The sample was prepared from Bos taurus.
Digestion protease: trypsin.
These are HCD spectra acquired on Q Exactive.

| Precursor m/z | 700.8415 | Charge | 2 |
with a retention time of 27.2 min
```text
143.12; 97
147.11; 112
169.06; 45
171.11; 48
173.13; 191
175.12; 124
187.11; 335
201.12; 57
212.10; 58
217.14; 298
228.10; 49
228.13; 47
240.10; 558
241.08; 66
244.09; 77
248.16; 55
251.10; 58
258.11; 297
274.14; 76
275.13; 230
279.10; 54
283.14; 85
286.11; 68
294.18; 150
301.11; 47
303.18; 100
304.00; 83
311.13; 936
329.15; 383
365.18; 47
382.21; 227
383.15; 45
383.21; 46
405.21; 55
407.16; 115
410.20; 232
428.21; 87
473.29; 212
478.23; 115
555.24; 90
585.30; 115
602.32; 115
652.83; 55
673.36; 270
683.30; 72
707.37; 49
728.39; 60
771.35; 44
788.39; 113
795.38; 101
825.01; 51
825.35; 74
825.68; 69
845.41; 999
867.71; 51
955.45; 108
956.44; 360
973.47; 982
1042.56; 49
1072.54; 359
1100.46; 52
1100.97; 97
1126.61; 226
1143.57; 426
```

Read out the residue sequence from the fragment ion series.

The precursor m/z of 700.8415 at charge 2+ translates to a neutral mass of 1399.668 Da.

Start at 19.018 (water plus a proton) and follow the y series from the C-terminus:
y1 175.12: +156.10 = R
y2 303.18: +128.06 = Q
y4 473.29: +170.11 = a gap consistent with A + V, or G + L/I
y5 602.32: +129.03 = E
y6 673.36: +71.04 = A
y7 788.39: +115.03 = D
y8 845.41: +57.02 = G
y9 973.47: +128.06 = Q
y10 1072.54: +99.07 = V
y11 1143.57: +71.03 = A
Final y -> MH+: 257.11 = a gap consistent with A + W, or E + Q

We read the b series from the N-terminus, starting from a proton (1.007):
b2 258.11: +257.10 = a gap consistent with A + W, or C(+57.02) + P, or E + Q
b3 329.15: +71.04 = A
b4 428.21: +99.06 = V

Combined: <gap 257.10>AVQGDAE<gap 170.11>QR. These steps give only the mass of each gap.

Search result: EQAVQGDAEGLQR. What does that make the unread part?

EQ accounts for the 257.10 gap (calc. 257.101).
GL accounts for the 170.11 gap (calc. 170.106).
Peptide mass: 1399.669 Da (calculated).

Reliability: 0.99
Assignments:
m/z 845.41: y8
m/z 973.47: y9
m/z 311.13: b3-18
m/z 240.10: b2-18
m/z 1143.57: y11
m/z 329.15: b3
m/z 956.44: y9-17
m/z 1072.54: y10
m/z 258.11: b2
m/z 673.36: y6
m/z 410.20: b4-18
m/z 473.29: y4
m/z 175.12: y1
m/z 478.23: y9-18(2+)
m/z 602.32: y5
m/z 585.30: y5-17
m/z 788.39: y7
m/z 955.45: y9-18
m/z 303.18: y2
m/z 143.12: internal AV-28
m/z 428.21: b4
m/z 244.09: internal GDA
m/z 241.08: b2-17
m/z 171.11: internal AV
m/z 301.11: internal QGD
m/z 228.13: internal VQ